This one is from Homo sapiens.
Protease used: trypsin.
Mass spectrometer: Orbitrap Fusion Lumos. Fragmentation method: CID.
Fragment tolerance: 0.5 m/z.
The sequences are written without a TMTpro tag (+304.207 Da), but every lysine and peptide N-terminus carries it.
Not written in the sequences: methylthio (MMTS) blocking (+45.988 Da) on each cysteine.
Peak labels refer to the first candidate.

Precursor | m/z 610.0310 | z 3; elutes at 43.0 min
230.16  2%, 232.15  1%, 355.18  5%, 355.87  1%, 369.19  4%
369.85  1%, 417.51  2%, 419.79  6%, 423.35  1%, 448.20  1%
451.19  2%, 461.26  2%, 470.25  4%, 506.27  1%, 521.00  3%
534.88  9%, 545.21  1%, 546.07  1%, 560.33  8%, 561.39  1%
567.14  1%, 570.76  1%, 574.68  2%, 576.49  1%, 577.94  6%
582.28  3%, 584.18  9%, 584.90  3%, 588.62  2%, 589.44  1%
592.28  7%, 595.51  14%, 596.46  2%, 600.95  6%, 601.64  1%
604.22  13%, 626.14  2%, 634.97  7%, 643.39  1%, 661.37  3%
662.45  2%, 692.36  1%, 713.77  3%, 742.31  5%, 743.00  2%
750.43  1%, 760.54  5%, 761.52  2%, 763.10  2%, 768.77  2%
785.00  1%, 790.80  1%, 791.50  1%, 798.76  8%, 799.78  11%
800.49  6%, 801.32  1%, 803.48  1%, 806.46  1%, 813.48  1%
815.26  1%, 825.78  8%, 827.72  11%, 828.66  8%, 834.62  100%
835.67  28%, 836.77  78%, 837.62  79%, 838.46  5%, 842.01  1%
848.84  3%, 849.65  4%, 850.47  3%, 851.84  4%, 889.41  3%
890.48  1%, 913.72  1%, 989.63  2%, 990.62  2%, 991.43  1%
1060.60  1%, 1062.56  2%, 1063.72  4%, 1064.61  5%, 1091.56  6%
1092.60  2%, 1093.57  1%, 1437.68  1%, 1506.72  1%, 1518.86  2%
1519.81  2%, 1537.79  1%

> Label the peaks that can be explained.
369.19: b1(2+); 419.79: b2(2+); 470.25: b3(2+); 534.88: b4(2+); 560.33: y6; 561.39: y6 iso1; 584.18: b5(2+); 604.22: precursor-H2O(3+); 634.97: b6(2+); 661.37: y7; 662.45: y7 iso1; 760.54: y8; 761.52: y8 iso1; 827.72: b11(2+); 889.41: y9; 890.48: y9 iso1; 1091.56: y11; 1092.60: y11 iso1

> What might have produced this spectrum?
1. KTTEVTGTGLGR | very strong

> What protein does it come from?
Protein ELYS (AHCTF1, Q8WYP5), residues 2237 to 2248.

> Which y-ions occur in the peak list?
y6, y7, y8, y9 and y11.

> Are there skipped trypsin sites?
Missed after K1; count 1.

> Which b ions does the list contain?
b1, b2, b3, b4, b5, b6 and b11.